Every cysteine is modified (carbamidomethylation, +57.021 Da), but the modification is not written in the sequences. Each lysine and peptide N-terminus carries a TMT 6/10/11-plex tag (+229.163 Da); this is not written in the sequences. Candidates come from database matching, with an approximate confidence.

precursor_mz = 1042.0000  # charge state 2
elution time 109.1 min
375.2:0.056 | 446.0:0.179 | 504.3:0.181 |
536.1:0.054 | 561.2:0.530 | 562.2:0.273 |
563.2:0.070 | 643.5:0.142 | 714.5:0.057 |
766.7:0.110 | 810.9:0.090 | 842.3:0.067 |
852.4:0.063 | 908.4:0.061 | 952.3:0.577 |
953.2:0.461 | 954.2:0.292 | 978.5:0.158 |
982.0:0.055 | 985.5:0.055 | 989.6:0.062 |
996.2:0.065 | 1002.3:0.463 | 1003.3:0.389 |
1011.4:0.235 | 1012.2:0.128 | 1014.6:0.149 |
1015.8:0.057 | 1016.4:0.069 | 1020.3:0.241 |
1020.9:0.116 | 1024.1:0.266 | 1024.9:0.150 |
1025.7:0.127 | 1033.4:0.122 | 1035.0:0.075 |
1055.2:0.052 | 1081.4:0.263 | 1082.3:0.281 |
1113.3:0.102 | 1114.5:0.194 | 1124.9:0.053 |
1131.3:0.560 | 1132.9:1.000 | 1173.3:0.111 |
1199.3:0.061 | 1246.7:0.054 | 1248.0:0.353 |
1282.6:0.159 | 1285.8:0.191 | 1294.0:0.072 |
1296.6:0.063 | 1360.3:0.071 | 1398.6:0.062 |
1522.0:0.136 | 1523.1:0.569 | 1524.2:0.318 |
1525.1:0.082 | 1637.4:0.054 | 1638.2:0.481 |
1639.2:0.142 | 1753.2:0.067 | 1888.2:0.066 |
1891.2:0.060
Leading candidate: TDDYLDQ(deam)PCLETINR [less likely]; TDDYLDQPCLETIN(deam)R [less likely]
Observed mass: 2081.985 Da
Fragment ions under the best match: 952.3: b6; 1131.3: y9; 561.2: b3; 1002.3: y8; 1081.4: b7; 1114.5: y9-NH3; 446.0: b2; 1113.3: y9-H2O; 985.5: y8-NH3; 1637.4: y13

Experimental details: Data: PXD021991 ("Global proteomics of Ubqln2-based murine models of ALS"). Species listed for the study: Homo sapiens and Mus musculus. Conditions of this sample: material: hippocampus; tmt channels: Ubqln2 knockout and wild type littermates mixed; method: TMT10-plex SPS-MS3, Orbitrap Fusion; fraction: 6. Digested with trypsin. Ions fragmented via CID. MS2 resolution: low (0.5 m/z tolerance).